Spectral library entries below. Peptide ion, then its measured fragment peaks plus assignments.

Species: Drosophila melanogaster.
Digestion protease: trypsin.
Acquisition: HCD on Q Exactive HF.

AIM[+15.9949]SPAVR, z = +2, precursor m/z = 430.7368
69.585 44
70.066 70 immonium P
72.082 123 immonium V
74.061 57
81.133 40
84.045 78
84.082 91
85.908 39
86.097 807 immonium L/I
88.040 38
98.985 802
101.072 101
110.072 205
129.103 212
130.087 69
136.076 77
142.010 49
143.119 39
147.114 153
157.134 999 a2
159.114 51
173.129 109
175.119 137 y1
180.103 50
183.112 35
185.129 290 b2
187.145 261
200.140 74
201.123 46
207.080 40 int(M[+15.9949]S-CO)
208.954 494
210.951 218
215.140 77
217.129 107
235.075 43 int(M[+15.9949]S)
257.162 41 y2-NH3
258.109 38
258.146 36
261.156 34
268.164 50 b3-CH4SO
275.173 53
278.337 34
284.149 38
289.123 62
303.488 197
318.922 51
320.920 98
329.671 53 y6-H2O++
332.166 78 b3
345.226 38 y3
357.250 41
360.029 90
401.218 37
407.696 35
420.728 37
442.280 270 y4
529.312 438 y5
612.349 378 y6-CH4SO
613.341 75
628.331 37
632.329 66
639.825 36
676.353 386 y6
755.544 36
Confidence: 0.99

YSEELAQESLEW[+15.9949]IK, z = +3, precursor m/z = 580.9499
120.081 552
129.102 315 y1-H2O
130.087 218 y1-NH3
136.076 896 immonium Y
147.113 334 y1
157.134 176 int(LA-CO)
169.097 272
173.129 529
175.086 257
175.120 162
185.129 221 int(LA)
185.164 129
187.108 310
199.072 136
215.103 171
215.139 134 int(EL-CO)
217.089 201
217.133 135
221.128 149
223.109 197 a2
241.082 141 int(EE-H2O)
243.135 175 int(EL)
251.104 185 b2
259.092 206 int(EE)
260.198 197 y2
270.160 150
303.458 208
303.500 323
318.696 173
332.125 191 int(EW[+15.9949])
346.125 296 int(SEE)
427.235 188
444.259 452 y3-H2O
459.214 192
462.273 234 y3
481.197 189
481.272 379
509.190 404 b4
516.289 246
532.244 160 int(SLEW[+15.9949])
573.301 201 y4-H2O
577.259 134
591.313 571 y4
604.261 168 b5-H2O
622.269 413 b5
636.386 397
648.302 126
675.296 159 b6-H2O
693.308 203 b6
704.394 413 y5
735.445 150
755.480 259
760.461 156
761.484 193
791.432 999 y6
874.542 127
880.505 557
902.448 208 y7-H2O
920.478 743 y7
945.595 181
961.533 195
1031.513 337 y8-NH3
1032.499 161
1048.530 216 y8
Confidence: 0.90